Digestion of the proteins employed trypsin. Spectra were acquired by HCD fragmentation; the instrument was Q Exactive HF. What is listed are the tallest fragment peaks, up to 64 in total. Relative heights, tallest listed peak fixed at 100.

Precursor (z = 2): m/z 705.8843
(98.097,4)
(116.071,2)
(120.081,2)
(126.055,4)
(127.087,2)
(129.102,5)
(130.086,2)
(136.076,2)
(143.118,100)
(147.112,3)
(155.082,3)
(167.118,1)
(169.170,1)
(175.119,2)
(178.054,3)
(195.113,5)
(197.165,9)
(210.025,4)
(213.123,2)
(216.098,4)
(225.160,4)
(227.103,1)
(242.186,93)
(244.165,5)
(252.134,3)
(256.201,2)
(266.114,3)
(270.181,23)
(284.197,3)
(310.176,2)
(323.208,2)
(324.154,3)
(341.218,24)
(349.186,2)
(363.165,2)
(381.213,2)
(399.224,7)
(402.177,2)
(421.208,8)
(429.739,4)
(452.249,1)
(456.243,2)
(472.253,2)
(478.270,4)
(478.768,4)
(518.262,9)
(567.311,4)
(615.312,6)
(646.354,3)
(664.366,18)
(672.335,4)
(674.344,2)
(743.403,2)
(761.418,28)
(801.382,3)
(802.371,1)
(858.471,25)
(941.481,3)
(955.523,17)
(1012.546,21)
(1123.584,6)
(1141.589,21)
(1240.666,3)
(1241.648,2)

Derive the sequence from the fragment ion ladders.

Precursor at m/z 705.8843 and 2+, hence neutral mass 1409.754 Da.

The y ladder begins at 19.018 (water plus a proton) and is read from the C-terminus:
y1 147.112: +128.094 = K
y2 244.165: +97.053 = P
y3 341.218: +97.053 = P
y5 567.311: +226.093 = a mass that would fit E + P
y6 664.366: +97.055 = P
y7 761.418: +97.052 = P
y8 858.471: +97.053 = P
y9 955.523: +97.052 = P
y10 1012.546: +57.023 = G
y11 1141.589: +129.043 = E
y12 1240.666: +99.077 = V
Going from the last y ion to the whole peptide (MH+): 170.10 = L/I with the terminal +57.02

b ladder, starting at 1.007 for a proton, read from the N-terminus:
b2 270.181: +269.174 = a mass that would fit L/I + R
b3 399.224: +129.043 = E
b4 456.243: +57.019 = G

The steps fix [Carbamidomethyl]-LVEGPPPP[226.093 Da]PPK, where a mass stands for residues that they leave open. L = Leu or Ile.

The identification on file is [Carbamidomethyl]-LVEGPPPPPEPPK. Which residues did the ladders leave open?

226.093: PE, 226.095 by calculation
Its calculated mass is 1409.755 Da, and the precursor gives 1409.754.

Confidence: very likely
Annotation:
- 127.087: internal-GP-28
- 129.102: y1-18
- 130.086: y1-17
- 143.118: a1
- 147.112: y1
- 155.082: internal-GP
- 167.118: internal-PP-28
- 195.113: internal-PP
- 227.103: internal-PE
- 242.186: a2
- 244.165: y2
- 252.134: internal-GPP
- 270.181: b2
- 323.208: y3-18
- 324.154: internal-PPE
- 341.218: y3
- 349.186: internal-GPPP
- 381.213: y7^2+
- 399.224: b3
- 421.208: internal-PPPE
- 429.739: y8^2+
- 452.249: y4-18
- 456.243: b4
- 478.270: y9^2+
- 478.768: y9^2+ M+1
- 518.262: internal-PPPPE
- 567.311: y5
- 615.312: internal-PPPPPE
- 646.354: y6-18
- 664.366: y6
- 743.403: y7-18
- 761.418: y7
- 858.471: y8
- 955.523: y9
- 1012.546: y10
- 1123.584: y11-18
- 1141.589: y11
- 1240.666: y12